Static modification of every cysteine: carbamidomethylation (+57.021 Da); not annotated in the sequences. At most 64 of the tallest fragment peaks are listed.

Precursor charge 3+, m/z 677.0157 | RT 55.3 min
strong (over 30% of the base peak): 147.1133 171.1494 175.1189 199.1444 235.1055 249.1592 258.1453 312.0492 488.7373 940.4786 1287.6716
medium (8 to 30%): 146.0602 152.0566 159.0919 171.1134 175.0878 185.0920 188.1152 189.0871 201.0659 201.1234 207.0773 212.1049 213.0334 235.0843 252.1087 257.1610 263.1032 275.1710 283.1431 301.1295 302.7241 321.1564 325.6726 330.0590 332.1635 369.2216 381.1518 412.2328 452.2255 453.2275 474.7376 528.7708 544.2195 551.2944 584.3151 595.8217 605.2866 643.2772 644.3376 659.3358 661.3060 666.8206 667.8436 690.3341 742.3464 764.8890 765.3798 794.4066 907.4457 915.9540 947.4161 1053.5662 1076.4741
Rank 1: VVENHYPHLNELTAHQK (secure, 99%)
PTMs: none | Precursor error: +3.7 ppm | Bonds covered: 11 of 16 | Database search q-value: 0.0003 | From protein: CRAL-TRIO domain-containing protein (cgr-1, Q22824) | Species: Caenorhabditis elegans | Measured neutral mass: 2028.025 Da | Order not shown by the fragments: E3-N4, H5-Y6, N10-E11, T13-A14
What each peak is: 171.1494: a2 | 147.1133: y1 | 258.1453: y2-NH3 | 199.1444: b2 | 1287.6716: y11 | 940.4786: y8 | 488.7373: b8 2+ | 275.1710: y2 | 381.1518: internal ENH | 257.1610: y2-H2O | 644.3376: y11 2+ | 544.2195: internal ENHY | 794.4066: y13 2+ | 412.2328: y3 | 915.9540: y15 2+ | 1053.5662: y9 | 301.1295: internal HY | 907.4457: y15-NH3 2+ | 584.3151: y5 | 742.3464: b6 | 666.8206: b11 2+ | 595.8217: y10 2+ | 764.8890: b13-H2O 2+ | 765.3798: b13-NH3 2+ | 252.1087: internal NH

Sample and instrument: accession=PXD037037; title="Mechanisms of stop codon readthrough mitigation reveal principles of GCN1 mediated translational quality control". Species listed for the study: Caenorhabditis elegans and Homo sapiens. Proteins were subjected to digestion with trypsin. Instrument used: Q Exactive HF. Fragmentation used: HCD.